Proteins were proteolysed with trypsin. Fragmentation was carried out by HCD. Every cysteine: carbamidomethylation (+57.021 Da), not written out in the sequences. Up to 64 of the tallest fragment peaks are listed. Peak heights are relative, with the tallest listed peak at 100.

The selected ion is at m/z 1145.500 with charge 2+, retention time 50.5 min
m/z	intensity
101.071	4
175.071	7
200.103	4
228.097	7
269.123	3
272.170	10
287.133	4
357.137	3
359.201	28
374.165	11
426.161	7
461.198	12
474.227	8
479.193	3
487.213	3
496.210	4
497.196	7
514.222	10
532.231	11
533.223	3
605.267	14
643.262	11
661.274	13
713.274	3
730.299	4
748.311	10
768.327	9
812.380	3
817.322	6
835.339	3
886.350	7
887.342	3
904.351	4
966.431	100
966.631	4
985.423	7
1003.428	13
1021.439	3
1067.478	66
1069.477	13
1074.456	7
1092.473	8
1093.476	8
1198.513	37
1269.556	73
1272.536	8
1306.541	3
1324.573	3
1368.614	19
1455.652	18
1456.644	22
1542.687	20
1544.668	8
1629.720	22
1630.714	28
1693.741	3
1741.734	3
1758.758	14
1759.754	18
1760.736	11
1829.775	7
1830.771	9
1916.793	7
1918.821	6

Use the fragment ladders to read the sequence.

The precursor ion at m/z 1145.500 carries charge 2+, so its neutral mass is 2288.985 Da.

The y-ion series, read from the C-terminus, with a start of 19.018 (water plus a proton):
y2 272.170: +253.152 = a mass that would fit P + R
y3 359.201: +87.031 = S
y4 474.227: +115.026 = D
y5 605.267: +131.040 = M
y6 768.327: +163.060 = Y
y8 966.431: +198.104 = a mass that would fit P + T
y9 1067.478: +101.047 = T
y10 1198.513: +131.035 = M
y11 1269.556: +71.043 = A
y12 1368.614: +99.058 = V
y13 1455.652: +87.038 = S
y14 1542.687: +87.035 = S
y15 1629.720: +87.033 = S
y16 1758.758: +129.038 = E
The whole peptide (MH+) lies 531.23 above the last y ion, matching residues left unassigned

b-ion series, N-terminus onward, starting at 1.007 (a proton):
b2 175.071: +174.064 = tentatively S + S
b4 374.165: +199.094 = a mass that would fit A + Q
b5 461.198: +87.033 = S
b6 532.231: +71.033 = A
b7 661.274: +129.043 = E
b8 748.311: +87.037 = S
b9 835.339: +87.028 = S
b11 1021.439: +186.100 = a mass that would fit S + V
b12 1092.473: +71.034 = A
b14 1324.573: +232.100 = a mass that would fit M + T

These steps get as far as (174.064 Da)(199.094 Da)SAESSSVAMT(198.104 Da)YMDS(253.152 Da), leaving the gaps open.

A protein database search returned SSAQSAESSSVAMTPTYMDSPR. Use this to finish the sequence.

SS accounts for the 174.064 gap (calc. 174.064).
AQ accounts for the 199.094 gap (calc. 199.096).
PT accounts for the 198.104 gap (calc. 198.100).
PR accounts for the 253.152 gap (calc. 253.154).
Whole peptide: calculated 2288.989 Da, measured 2288.985.

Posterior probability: 99%
Fragment annotation: 272.170 is y2; 359.201 is y3; 474.227 is y4; 605.267 is y5; 768.327 is y6; 966.431 is y8; 1067.478 is y9; 1198.513 is y10; 1269.556 is y11; 1368.614 is y12; 1455.652 is y13; 1542.687 is y14; 1629.720 is y15; 1758.758 is y16; 1829.775 is y17; 175.071 is b2; 374.165 is b4; 461.198 is b5; 532.231 is b6; 661.274 is b7; 748.311 is b8; 835.339 is b9; 1021.439 is b11; 1092.473 is b12; 1324.573 is b14; 1741.734 is y16-NH3; 1093.476 is y21-NH3^2+; 228.097 is b3-H2O; 357.137 is b4-NH3; 514.222 is b6-H2O; 643.262 is b7-H2O; 730.299 is b8-H2O; 817.322 is b9-H2O; 904.351 is b10-H2O; 1003.428 is b11-H2O; 1074.456 is b12-H2O; 1306.541 is b14-H2O; 200.103 is internal-AQ; 269.123 is internal-SAQ-H2O; 287.133 is internal-SAQ; 101.071 is imm Q; 1456.644 is y13 isotope; 1630.714 is y15 isotope; 1759.754 is y16 isotope; 1830.771 is y17 isotope